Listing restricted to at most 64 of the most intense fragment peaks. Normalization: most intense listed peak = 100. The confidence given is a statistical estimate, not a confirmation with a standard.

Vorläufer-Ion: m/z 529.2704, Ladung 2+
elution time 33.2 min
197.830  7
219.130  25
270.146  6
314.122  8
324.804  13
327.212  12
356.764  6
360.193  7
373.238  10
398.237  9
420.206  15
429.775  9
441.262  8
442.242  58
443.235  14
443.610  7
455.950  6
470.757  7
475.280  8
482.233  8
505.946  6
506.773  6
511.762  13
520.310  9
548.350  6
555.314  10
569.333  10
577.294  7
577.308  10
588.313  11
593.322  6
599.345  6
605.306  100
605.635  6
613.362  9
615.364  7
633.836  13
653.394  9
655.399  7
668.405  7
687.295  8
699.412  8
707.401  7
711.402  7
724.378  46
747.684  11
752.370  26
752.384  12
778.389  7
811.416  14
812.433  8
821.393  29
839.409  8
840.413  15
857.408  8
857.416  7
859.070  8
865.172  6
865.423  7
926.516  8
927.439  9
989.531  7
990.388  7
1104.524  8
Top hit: RGLDYFSSL
Estimated confidence: almost certain
Modified residues: none
Monoisotopic mass: 1056.5240 Da
Cleavages seen: 5 of 8
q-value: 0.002
From protein: Transmembrane protein 245 (Tmem245, B1AZA5)
Position in protein: 180-188
Taxon: Mus musculus
Measured neutral mass: 1056.526 Da
Residues whose order the peaks leave open: R1-L3, S8-L9
Fragment assignments:
197.830  7 (?)
219.130  25 (y(2))
270.146  6 (?)
314.122  8 (?)
324.804  13 (?)
327.212  12 (b(3))
356.764  6 (?)
360.193  7 (?)
373.238  10 (?)
398.237  9 (?)
420.206  15 (b(7)^2)
429.775  9 (?)
441.262  8 (?)
442.242  58 (b(4))
443.235  14 (?)
443.610  7 (?)
455.950  6 (?)
470.757  7 (?)
475.280  8 (?)
482.233  8 (?)
505.946  6 (?)
506.773  6 (?)
511.762  13 (?)
520.310  9 (?)
548.350  6 (?)
555.314  10 (?)
569.333  10 (?)
577.294  7 (?)
577.308  10 (a(5))
588.313  11 (?)
593.322  6 (?)
599.345  6 (?)
605.306  100 (b(5))
605.635  6 (?)
613.362  9 (?)
615.364  7 (?)
633.836  13 (?)
653.394  9 (?)
655.399  7 (?)
668.405  7 (?)
687.295  8 (?)
699.412  8 (?)
707.401  7 (?)
711.402  7 (?)
724.378  46 (a(6))
747.684  11 (?)
752.370  26 (b(6))
752.384  12 (?)
778.389  7 (?)
811.416  14 (?)
812.433  8 (?)
821.393  29 (b(7)-H2O)
839.409  8 (b(7))
840.413  15 (?)
857.408  8 (?)
857.416  7 (?)
859.070  8 (?)
865.172  6 (?)
865.423  7 (?)
926.516  8 (?)
927.439  9 (?)
989.531  7 (?)
990.388  7 (?)
1104.524  8 (?)

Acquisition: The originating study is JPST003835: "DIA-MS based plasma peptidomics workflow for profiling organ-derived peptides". Organism of origin: Mus musculus. Recorded for this sample: material: plasma; extract: endogenous peptide extract. No protease digestion was performed before the peptides were measured. Analysis was carried out on timsTOF HT.